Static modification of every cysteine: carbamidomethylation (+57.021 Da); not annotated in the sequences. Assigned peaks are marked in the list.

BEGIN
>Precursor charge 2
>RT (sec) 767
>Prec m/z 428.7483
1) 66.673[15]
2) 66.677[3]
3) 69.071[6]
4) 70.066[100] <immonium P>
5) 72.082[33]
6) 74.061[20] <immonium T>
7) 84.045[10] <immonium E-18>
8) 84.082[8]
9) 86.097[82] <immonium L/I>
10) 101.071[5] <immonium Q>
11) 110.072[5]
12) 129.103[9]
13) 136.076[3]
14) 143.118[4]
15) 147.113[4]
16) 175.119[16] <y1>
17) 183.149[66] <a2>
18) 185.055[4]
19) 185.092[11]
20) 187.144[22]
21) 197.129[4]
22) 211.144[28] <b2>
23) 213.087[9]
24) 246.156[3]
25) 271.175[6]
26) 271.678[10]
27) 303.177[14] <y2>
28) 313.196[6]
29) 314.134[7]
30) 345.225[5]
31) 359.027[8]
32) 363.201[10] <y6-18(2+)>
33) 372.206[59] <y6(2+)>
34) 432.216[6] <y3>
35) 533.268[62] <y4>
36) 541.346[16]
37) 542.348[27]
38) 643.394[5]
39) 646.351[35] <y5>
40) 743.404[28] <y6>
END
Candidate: IPITEQR
Confidence: very strong
Molecular formula: C37H65N11O12
Theoretical neutral mass: 855.4814 Da
Precursor mass error: +0.7 ppm
Bond coverage: 6 of 6
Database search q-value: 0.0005
Measured neutral mass: 855.482 Da
Order not shown by the fragments: none

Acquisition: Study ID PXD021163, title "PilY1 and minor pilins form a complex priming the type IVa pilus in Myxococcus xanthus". The sample was sourced from Myxococcus xanthus DK 1622. Sample conditions: strain: DK1622 derivative. The sample was digested using trypsin. Mass spectrometer: Q Exactive.